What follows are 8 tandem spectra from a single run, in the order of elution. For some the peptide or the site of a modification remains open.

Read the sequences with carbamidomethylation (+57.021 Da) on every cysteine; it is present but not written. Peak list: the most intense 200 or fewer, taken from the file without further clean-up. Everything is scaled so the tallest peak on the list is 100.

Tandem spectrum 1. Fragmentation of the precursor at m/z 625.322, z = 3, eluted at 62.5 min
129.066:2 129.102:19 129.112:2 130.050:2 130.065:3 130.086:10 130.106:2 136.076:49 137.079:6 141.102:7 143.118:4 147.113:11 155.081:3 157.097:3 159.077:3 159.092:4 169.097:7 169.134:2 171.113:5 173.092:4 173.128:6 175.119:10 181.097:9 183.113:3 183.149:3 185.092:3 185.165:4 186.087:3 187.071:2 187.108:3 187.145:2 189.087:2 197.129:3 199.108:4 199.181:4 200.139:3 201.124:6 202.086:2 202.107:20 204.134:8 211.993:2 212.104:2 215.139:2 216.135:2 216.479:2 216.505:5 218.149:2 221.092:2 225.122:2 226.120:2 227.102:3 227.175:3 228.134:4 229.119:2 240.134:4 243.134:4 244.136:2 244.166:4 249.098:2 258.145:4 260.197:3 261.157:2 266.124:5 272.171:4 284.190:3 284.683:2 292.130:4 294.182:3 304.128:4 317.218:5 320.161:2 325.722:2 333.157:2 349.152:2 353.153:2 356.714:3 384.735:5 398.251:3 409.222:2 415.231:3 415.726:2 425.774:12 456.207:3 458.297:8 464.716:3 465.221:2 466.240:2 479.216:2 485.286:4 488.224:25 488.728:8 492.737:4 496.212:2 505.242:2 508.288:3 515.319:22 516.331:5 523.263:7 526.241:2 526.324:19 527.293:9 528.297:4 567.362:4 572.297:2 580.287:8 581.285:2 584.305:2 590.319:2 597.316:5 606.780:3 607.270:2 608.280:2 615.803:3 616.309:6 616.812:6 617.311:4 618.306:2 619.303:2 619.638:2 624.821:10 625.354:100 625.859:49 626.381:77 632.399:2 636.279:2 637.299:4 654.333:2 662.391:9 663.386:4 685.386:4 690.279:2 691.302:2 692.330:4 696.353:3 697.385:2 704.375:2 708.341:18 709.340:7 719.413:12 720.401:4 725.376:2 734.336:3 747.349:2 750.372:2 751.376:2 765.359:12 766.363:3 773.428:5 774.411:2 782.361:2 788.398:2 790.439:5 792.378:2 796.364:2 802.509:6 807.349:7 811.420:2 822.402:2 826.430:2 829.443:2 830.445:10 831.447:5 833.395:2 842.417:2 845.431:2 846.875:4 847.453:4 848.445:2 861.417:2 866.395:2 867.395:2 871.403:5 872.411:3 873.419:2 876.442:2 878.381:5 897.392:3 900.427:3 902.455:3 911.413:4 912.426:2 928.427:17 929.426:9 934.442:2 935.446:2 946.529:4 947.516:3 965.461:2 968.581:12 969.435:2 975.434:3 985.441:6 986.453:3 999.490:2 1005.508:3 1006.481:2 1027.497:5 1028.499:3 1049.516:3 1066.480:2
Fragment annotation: none made
Best match: unassigned

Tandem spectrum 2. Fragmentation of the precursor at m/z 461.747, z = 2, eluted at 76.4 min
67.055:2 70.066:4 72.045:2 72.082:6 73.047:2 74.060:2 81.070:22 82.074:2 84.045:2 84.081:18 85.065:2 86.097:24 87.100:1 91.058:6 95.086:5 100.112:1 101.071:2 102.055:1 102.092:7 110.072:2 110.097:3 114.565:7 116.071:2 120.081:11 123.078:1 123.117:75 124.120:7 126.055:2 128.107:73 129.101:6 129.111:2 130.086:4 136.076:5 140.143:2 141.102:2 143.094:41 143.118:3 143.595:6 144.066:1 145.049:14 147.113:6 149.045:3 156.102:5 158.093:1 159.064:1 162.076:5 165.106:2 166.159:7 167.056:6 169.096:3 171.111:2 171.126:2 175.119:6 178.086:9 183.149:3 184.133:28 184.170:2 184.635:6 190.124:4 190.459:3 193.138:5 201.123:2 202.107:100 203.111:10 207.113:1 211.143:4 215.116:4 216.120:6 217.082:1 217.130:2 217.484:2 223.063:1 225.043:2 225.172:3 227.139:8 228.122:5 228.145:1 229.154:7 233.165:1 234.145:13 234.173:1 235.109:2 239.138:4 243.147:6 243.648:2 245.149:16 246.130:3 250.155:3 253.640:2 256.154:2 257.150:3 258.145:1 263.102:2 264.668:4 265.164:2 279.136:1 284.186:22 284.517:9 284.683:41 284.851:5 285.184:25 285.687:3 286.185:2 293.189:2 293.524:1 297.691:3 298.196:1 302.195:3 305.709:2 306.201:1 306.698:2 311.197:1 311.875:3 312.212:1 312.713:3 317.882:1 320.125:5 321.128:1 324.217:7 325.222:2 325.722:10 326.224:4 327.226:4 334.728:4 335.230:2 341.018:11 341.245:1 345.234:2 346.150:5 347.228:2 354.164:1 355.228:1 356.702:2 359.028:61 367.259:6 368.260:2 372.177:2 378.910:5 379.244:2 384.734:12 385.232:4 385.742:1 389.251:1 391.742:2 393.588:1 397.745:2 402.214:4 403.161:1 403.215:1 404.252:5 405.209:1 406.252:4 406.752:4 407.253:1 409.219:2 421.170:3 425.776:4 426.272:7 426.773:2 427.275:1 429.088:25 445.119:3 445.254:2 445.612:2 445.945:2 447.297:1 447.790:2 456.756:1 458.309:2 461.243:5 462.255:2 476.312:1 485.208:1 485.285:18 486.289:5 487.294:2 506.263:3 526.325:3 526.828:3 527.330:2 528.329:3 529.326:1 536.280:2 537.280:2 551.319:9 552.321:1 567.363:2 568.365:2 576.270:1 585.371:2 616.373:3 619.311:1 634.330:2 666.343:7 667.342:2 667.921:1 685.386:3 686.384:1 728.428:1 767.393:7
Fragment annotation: 74.060 -> immonium T, 84.081 -> immonium K-NH3, 86.097 -> immonium L/I, 87.100 -> immonium L/I iso1, 120.081 -> immonium F, 128.107 -> a1, 129.101 -> y1-H2O, 129.111 -> a1 iso1, 130.086 -> y1-NH3, 147.113 -> y1, 156.102 -> b1, 229.154 -> a2, 234.145 -> y2, 239.138 -> b2-H2O, 257.150 -> b2, 347.228 -> y3, 354.164 -> b3-H2O, 372.177 -> b3, 404.252 -> y4, 551.319 -> y5, 552.321 -> y5 iso1, 576.270 -> b5, 666.343 -> y6, 667.342 -> y6 iso1, 767.393 -> y7
Best match: [+42.0106]-LTDFGLSK
P(correct): 55%
Other candidates: [+42.0106]-ITDFGLSK, 20%
I/L variants: identical fragment masses.

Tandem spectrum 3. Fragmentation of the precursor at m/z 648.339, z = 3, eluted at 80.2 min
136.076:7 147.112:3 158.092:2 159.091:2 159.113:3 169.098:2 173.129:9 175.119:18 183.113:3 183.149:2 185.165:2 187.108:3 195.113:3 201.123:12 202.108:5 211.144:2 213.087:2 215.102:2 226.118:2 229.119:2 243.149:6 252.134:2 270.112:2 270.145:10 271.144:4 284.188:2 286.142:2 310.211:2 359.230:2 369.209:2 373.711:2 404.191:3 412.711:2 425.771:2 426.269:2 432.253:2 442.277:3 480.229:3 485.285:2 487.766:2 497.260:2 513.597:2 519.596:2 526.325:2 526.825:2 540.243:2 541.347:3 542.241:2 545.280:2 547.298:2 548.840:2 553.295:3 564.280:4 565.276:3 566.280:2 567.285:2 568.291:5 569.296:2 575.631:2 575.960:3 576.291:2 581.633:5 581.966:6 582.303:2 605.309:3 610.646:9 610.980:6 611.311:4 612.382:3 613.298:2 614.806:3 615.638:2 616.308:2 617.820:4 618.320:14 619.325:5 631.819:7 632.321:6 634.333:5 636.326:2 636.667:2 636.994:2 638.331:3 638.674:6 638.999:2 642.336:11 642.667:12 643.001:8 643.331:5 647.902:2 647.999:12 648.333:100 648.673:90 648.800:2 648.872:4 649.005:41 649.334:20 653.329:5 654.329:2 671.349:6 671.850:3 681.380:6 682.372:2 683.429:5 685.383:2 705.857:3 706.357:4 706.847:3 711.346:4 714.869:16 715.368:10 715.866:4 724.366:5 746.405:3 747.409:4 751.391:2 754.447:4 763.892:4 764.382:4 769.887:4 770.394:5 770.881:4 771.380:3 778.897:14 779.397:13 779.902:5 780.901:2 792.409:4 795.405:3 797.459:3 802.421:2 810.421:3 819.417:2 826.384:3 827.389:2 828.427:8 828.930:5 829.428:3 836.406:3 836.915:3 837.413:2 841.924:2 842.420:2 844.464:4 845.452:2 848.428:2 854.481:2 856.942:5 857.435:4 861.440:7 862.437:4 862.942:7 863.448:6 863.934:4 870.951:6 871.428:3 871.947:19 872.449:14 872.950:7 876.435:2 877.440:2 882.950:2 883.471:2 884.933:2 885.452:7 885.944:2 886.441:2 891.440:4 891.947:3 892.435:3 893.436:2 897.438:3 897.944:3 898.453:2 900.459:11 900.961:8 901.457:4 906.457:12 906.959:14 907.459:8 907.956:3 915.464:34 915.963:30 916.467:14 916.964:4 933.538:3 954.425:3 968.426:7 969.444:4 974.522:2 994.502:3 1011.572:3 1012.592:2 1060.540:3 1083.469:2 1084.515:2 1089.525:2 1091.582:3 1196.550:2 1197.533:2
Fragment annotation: 158.092 -> y1-NH3, 159.113 -> internal SV-CO, 169.098 -> internal PA, 173.129 -> a2, 175.119 -> y1, 183.113 -> b2-H2O, 187.108 -> internal SV, 201.123 -> b2, 270.145 -> b3-H2O, 310.211 -> internal IVP, 369.209 -> b4-H2O, 480.229 -> y4-NH3, 497.260 -> y4, 565.276 -> y10++, 568.291 -> y5, 569.296 -> y5 iso1, 581.633 -> y16+++, 581.966 -> y16+++ iso1, 582.303 -> y16+++ iso2, 610.646 -> y17+++, 610.980 -> y17+++ iso1, 611.311 -> y17+++ iso2, 614.806 -> y11++, 642.336 -> prec-H2O+++, 642.667 -> prec-H2O+++ iso1, 643.001 -> prec-H2O+++ iso2, 643.331 -> prec-H2O+++ iso3, 671.349 -> y12++, 671.850 -> y12++ iso1, 681.380 -> y6, 705.857 -> y13-H2O++, 706.357 -> y13-NH3++, 714.869 -> y13++, 715.368 -> y13++ iso1, 715.866 -> y13++ iso2, 769.887 -> y14-H2O++, 770.394 -> y14-H2O++ iso1, 778.897 -> y14++, 779.397 -> y14++ iso1, 779.902 -> y14++ iso2, 819.417 -> y15-H2O++, 828.427 -> y15++, 828.930 -> y15++ iso1, 829.428 -> y15++ iso2, 862.942 -> y16-H2O++, 863.448 -> y16-H2O++ iso1, 871.947 -> y16++, 872.449 -> y16++ iso1, 872.950 -> y16++ iso2, 876.435 -> b17-NH3++, 906.457 -> y17-H2O++, 906.959 -> y17-H2O++ iso1, 907.459 -> y17-H2O++ iso2, 907.956 -> y17-H2O++ iso3, 915.464 -> y17++, 915.963 -> y17++ iso1, 916.467 -> y17++ iso2, 916.964 -> y17++ iso3
Best match: ISSVQSIVPALEIANAHR with a calcium ion in place of two protons (+37.947 Da) (unlocalised)
P(correct): 90%
Taxon: Mus musculus

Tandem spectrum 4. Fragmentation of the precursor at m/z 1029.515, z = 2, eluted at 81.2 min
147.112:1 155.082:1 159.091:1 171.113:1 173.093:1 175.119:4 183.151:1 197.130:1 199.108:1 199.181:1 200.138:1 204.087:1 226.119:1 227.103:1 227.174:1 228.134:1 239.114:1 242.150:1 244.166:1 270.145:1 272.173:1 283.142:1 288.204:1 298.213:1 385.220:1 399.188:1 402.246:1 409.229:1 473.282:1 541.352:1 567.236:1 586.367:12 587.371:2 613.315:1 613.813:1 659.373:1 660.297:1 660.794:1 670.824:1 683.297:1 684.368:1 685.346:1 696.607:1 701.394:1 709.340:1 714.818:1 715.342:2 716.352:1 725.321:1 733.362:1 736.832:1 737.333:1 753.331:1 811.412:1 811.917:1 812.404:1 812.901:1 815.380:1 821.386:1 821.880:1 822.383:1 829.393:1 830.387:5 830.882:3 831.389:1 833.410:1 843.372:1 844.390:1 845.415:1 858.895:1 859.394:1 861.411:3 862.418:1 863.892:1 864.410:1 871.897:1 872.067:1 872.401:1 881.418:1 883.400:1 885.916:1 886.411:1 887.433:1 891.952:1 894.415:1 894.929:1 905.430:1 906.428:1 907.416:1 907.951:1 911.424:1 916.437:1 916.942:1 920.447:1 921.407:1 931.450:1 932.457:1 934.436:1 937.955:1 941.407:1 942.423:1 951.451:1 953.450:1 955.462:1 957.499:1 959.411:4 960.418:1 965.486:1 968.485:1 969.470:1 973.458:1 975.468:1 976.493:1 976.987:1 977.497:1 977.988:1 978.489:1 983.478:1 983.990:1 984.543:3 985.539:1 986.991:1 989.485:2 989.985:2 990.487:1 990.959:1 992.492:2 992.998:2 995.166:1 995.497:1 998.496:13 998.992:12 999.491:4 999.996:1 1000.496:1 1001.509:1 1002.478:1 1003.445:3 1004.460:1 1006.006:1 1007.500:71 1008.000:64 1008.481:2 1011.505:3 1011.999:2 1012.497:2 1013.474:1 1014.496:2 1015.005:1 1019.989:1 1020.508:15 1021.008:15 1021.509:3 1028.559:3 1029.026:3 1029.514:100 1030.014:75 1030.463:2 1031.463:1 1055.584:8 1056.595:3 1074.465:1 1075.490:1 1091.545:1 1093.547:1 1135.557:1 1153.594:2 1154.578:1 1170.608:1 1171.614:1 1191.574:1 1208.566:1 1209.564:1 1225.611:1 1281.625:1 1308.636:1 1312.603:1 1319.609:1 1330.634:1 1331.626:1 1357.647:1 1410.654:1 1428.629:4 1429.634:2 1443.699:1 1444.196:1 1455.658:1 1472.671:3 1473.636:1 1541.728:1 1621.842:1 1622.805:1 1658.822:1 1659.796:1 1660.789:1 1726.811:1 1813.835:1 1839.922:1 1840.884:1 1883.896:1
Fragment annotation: 175.119 -> y1, 199.181 -> a2, 227.174 -> b2, 270.145 -> internal ATP, 288.204 -> y2, 298.213 -> b3, 385.220 -> y3-NH3, 399.188 -> internal PSVD, 402.246 -> y3, 473.282 -> y4, 586.367 -> y5, 587.371 -> y5 iso1, 660.297 -> y12-H2O++, 660.794 -> y12-H2O++ iso1, 684.368 -> y6-NH3, 701.394 -> y6, 821.386 -> y15-H2O++, 821.880 -> y15-H2O++ iso1, 822.383 -> y15-H2O++ iso2, 830.387 -> y15++, 830.882 -> y15++ iso1, 831.389 -> y15++ iso2, 871.897 -> y16-H2O++, 872.401 -> y16-NH3++, 907.416 -> y17-H2O++, 916.437 -> y17++, 916.942 -> y17++ iso1, 984.543 -> y9, 985.539 -> y9 iso1, 1003.445 -> b9, 1020.508 -> prec-H2O++, 1021.008 -> prec-H2O++ iso1, 1021.509 -> prec-H2O++ iso2, 1029.514 -> prec++, 1030.014 -> prec++ iso1, 1055.584 -> y10, 1056.595 -> y10 iso1, 1074.465 -> b10, 1153.594 -> y11-NH3, 1170.608 -> y11, 1171.614 -> y11 iso1, 1319.609 -> y12-H2O, 1357.647 -> b13, 1472.671 -> b14, 1813.835 -> y17-H2O, 1883.896 -> b18
Best match: ILATPPQEDAPSVDIANIR with a calcium ion in place of two protons (+37.947 Da); the site is not settled
P(correct): 40%

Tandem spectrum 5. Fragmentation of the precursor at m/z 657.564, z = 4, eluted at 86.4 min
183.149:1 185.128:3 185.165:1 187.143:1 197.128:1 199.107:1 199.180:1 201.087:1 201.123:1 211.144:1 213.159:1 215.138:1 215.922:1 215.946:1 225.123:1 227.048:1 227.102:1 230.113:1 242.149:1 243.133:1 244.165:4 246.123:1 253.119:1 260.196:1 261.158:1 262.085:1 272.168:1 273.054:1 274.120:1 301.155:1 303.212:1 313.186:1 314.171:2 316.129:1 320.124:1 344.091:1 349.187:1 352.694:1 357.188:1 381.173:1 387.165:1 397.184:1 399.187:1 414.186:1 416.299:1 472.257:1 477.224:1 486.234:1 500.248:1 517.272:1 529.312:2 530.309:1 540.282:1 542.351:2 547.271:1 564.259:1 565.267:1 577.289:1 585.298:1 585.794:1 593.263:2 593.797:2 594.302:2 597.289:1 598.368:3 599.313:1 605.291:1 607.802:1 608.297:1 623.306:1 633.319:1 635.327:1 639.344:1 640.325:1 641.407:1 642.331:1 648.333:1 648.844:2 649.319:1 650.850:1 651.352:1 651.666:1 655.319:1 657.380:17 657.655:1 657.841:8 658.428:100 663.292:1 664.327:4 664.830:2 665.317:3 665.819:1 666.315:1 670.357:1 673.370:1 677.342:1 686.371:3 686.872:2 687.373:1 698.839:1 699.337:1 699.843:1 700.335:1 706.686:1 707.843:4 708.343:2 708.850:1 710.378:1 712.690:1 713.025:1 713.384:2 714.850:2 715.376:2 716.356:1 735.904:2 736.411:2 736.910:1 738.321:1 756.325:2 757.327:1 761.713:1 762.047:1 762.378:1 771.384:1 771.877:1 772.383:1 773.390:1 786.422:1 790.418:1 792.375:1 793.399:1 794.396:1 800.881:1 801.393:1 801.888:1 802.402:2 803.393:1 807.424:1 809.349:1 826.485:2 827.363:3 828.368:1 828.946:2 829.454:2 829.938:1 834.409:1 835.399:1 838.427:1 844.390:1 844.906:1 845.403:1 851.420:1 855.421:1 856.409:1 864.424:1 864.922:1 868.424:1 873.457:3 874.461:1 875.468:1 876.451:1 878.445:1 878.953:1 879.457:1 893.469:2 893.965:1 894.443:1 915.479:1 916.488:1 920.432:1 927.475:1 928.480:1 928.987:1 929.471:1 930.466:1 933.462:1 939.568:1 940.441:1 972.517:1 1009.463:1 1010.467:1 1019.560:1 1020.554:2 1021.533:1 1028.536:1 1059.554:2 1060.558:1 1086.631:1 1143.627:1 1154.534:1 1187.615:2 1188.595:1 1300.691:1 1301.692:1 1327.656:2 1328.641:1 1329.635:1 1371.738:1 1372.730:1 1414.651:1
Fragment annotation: none made
Best match: none found

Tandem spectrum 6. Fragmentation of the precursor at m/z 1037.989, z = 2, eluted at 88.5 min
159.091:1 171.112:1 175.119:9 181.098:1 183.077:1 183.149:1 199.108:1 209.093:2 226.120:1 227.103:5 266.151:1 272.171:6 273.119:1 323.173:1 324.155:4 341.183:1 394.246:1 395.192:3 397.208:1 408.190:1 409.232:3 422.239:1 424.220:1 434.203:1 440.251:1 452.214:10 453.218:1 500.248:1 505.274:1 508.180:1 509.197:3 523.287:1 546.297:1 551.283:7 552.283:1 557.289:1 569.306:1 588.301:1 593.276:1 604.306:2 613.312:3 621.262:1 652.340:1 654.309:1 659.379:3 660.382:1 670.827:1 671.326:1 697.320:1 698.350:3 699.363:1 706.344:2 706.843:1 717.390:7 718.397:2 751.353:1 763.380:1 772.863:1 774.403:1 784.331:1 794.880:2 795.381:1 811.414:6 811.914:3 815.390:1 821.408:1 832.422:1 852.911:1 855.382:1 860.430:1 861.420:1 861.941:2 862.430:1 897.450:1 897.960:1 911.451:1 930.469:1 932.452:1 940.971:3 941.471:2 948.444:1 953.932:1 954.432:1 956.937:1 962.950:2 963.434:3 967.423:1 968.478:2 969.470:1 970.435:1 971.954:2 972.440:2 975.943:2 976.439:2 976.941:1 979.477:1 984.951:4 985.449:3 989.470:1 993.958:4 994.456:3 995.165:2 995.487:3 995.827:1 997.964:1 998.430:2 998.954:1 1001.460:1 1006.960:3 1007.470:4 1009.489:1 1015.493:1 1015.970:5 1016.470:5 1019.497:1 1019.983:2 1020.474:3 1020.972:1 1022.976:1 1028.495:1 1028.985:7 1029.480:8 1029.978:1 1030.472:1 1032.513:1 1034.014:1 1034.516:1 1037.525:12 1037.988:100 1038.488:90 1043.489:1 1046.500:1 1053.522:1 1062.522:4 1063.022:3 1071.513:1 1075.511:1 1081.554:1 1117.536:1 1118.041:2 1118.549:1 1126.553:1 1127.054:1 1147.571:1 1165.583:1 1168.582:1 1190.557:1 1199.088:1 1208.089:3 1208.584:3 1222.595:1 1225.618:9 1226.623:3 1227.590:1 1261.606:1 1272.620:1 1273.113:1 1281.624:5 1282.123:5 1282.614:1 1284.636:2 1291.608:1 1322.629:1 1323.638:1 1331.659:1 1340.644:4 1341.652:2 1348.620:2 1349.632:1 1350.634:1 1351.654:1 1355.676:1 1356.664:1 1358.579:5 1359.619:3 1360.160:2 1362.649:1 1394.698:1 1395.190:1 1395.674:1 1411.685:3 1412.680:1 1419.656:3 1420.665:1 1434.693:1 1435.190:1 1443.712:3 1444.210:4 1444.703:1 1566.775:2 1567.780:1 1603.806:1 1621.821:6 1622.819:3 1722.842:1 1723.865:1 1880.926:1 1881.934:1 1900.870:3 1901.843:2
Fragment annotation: 175.119 -> y1, 273.119 -> b4, 500.248 -> y4-NH3, 509.197 -> b6, 604.306 -> y5, 717.390 -> y6, 718.397 -> y6 iso1, 815.390 -> y7-NH3, 832.422 -> y7, 979.477 -> y8, 1009.489 -> y20++, 1028.985 -> prec-H2O++, 1029.480 -> prec-H2O++ iso1, 1029.978 -> prec-H2O++ iso2, 1030.472 -> prec-H2O++ iso3, 1037.988 -> prec++, 1038.488 -> prec++ iso1, 1147.571 -> y10-H2O, 1165.583 -> y10, 1222.595 -> y11, 1323.638 -> y12, 1358.579 -> b15, 1394.698 -> y13, 1566.775 -> y15, 1567.780 -> y15 iso1, 1900.870 -> b20
Best match: GTGGVDTAATGSVFDISNLDR + a sodium ion in place of a proton (+21.982 Da) (site open)
P(correct): 40%

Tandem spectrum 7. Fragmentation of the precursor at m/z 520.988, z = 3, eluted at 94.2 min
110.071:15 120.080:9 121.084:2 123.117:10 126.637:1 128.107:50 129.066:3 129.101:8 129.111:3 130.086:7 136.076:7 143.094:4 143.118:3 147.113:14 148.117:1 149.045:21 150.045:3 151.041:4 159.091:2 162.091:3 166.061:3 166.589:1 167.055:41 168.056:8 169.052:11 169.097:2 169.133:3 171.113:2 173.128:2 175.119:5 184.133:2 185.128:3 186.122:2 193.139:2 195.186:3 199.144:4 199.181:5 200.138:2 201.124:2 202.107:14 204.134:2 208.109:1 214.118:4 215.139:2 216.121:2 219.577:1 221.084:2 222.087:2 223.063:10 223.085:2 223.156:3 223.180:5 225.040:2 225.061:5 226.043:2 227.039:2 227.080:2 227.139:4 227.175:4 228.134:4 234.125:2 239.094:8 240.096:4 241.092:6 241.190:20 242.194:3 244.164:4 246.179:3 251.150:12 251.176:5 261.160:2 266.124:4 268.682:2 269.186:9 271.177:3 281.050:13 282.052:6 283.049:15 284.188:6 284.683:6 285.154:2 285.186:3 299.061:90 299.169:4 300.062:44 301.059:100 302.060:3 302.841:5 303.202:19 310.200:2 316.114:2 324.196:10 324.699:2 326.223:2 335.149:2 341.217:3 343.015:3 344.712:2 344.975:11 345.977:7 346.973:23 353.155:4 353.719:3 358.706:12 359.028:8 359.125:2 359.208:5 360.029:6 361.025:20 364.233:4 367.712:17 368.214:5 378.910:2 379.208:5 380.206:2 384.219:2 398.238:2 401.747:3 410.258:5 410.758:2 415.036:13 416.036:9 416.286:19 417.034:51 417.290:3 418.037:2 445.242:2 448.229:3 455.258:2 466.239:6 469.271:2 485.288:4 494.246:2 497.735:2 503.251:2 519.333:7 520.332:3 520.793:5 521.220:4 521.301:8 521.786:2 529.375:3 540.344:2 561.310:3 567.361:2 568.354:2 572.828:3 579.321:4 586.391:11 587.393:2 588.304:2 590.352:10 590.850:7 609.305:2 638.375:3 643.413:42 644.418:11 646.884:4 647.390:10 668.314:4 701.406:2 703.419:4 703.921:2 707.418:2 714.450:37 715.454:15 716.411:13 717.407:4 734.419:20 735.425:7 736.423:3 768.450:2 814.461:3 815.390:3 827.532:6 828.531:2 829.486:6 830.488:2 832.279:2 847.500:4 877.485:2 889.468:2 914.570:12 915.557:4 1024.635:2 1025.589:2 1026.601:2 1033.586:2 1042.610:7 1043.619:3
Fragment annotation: 110.071 -> immonium H, 128.107 -> a1, 129.101 -> y1-H2O, 129.111 -> a1 iso1, 130.086 -> y1-NH3, 147.113 -> y1, 148.117 -> y1 iso1, 228.134 -> internal GGI, 241.190 -> a2, 242.194 -> a2 iso1, 246.179 -> y2, 251.176 -> b2-H2O, 269.186 -> b2, 299.169 -> internal LAGG, 303.202 -> y3, 324.196 -> b5++, 324.699 -> b5++ iso1, 341.217 -> internal GGII, 353.155 -> internal HQS, 358.706 -> b6-H2O++, 359.208 -> b6-H2O++ iso1, 364.233 -> internal LIH, 367.712 -> b6++, 368.214 -> b6++ iso1, 379.208 -> internal IHQ, 416.286 -> y4, 417.290 -> y4 iso1, 466.239 -> internal IHQS, 519.333 -> b4, 520.332 -> b4 iso1, 529.375 -> y5, 586.391 -> y6, 587.393 -> y6 iso1, 590.352 -> y12++, 590.850 -> y12++ iso1, 638.375 -> y13-NH3++, 643.413 -> y7, 644.418 -> y7 iso1, 646.884 -> y13++, 647.390 -> b5, 703.419 -> y14++, 703.921 -> y14++ iso1, 714.450 -> y8, 715.454 -> y8 iso1, 716.411 -> b6-H2O, 734.419 -> b6, 735.425 -> b6 iso1, 736.423 -> b6 iso2, 827.532 -> y9, 828.531 -> y9 iso1, 829.486 -> b7-H2O, 830.488 -> b7-H2O iso1, 847.500 -> b7, 914.570 -> y10, 1025.589 -> y11-NH3, 1026.601 -> y11-NH3 iso1, 1042.610 -> y11, 1043.619 -> y11 iso1
Best match: [+42.0106]-LLIHQSLAGGIIGVK
P(correct): 80%

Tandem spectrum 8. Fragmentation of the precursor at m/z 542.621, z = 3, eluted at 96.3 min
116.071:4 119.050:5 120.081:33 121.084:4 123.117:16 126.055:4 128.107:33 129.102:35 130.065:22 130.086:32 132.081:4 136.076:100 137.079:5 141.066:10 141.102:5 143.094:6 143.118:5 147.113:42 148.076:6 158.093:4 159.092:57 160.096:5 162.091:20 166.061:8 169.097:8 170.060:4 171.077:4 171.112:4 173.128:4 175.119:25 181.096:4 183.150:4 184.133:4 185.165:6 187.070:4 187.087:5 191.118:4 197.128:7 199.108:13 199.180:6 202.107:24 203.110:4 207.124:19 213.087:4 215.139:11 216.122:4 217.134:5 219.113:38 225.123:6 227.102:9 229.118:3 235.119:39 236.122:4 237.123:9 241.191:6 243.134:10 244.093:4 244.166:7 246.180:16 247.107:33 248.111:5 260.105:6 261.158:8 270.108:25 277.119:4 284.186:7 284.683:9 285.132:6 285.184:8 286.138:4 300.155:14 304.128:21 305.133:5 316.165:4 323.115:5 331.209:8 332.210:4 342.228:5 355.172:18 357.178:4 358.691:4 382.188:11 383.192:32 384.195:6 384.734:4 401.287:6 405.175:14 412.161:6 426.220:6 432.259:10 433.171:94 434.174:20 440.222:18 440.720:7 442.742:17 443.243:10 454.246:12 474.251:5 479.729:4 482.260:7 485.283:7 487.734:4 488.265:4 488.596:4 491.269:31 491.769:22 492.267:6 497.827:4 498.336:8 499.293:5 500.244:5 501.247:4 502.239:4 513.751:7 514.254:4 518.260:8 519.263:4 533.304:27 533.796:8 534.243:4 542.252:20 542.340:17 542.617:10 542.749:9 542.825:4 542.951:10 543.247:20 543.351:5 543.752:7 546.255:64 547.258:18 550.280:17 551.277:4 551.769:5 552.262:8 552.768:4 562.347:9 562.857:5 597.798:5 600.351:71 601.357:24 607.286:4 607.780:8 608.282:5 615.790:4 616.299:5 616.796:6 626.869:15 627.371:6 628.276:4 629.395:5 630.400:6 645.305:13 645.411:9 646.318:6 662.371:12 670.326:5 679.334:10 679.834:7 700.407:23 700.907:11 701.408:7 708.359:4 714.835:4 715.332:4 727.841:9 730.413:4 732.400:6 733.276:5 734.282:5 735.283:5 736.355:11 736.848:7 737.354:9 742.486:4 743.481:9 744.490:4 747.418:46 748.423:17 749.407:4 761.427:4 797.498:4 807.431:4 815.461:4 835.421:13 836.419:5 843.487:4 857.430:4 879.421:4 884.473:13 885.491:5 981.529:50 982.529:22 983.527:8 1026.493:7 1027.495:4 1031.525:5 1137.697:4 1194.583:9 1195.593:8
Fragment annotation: 120.081 -> immonium F, 121.084 -> immonium F iso1, 129.102 -> y1-H2O, 130.086 -> y1-NH3, 136.076 -> immonium Y, 137.079 -> immonium Y iso1, 141.102 -> internal PA-CO, 147.113 -> y1, 159.092 -> immonium W, 160.096 -> immonium W iso1, 162.091 -> a1, 169.097 -> internal PA, 187.070 -> internal GE, 197.128 -> internal VP, 207.124 -> internal PH-CO, 215.139 -> internal EL-CO, 219.113 -> a2, 225.123 -> internal EL-H2O, 235.119 -> internal PH, 236.122 -> internal PH iso1, 243.134 -> internal EL, 244.093 -> internal GGE, 246.180 -> y2, 247.107 -> b2, 248.111 -> b2 iso1, 285.132 -> internal HF, 300.155 -> internal GEL, 304.128 -> b3, 305.133 -> b3 iso1, 316.165 -> internal FPA, 357.178 -> internal GGEL, 382.188 -> internal PHF, 405.175 -> a4, 432.259 -> y3, 433.171 -> b4, 434.174 -> b4 iso1, 440.222 -> b8++, 440.720 -> b8++ iso1, 442.742 -> y7++, 443.243 -> y7++ iso1, 454.246 -> internal PAWV, 485.283 -> y4-H2O, 491.269 -> y8++, 491.769 -> y8++ iso1, 492.267 -> y8++ iso2, 513.751 -> b9++, 514.254 -> b9++ iso1, 518.260 -> a5, 519.263 -> a5 iso1, 542.617 -> prec+++, 542.951 -> prec+++ iso1, 546.255 -> b5, 547.258 -> b5 iso1, 550.280 -> internal PHFPA, 597.798 -> b11++, 600.351 -> y5, 601.357 -> y5 iso1, 736.355 -> internal PHFPAW, 737.354 -> internal PHFPAW iso1, 747.418 -> y6, 748.423 -> y6 iso1, 879.421 -> b8, 884.473 -> y7, 981.529 -> y8, 982.529 -> y8 iso1, 983.527 -> y8 iso2, 1026.493 -> b9, 1027.495 -> b9 iso1, 1194.583 -> b11, 1195.593 -> b11 iso1
Best match: [+26.0157]-YGGELVPHFPAWVK
P(correct): 90%
Taxon: Mus musculus

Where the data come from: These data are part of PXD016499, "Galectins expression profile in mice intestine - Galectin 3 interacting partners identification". Sample organism: Mus musculus. The sample: strain: C57BL/6; material: jejunum enterocytes. Digestion of the proteins employed trypsin. The fragmentation method was HCD.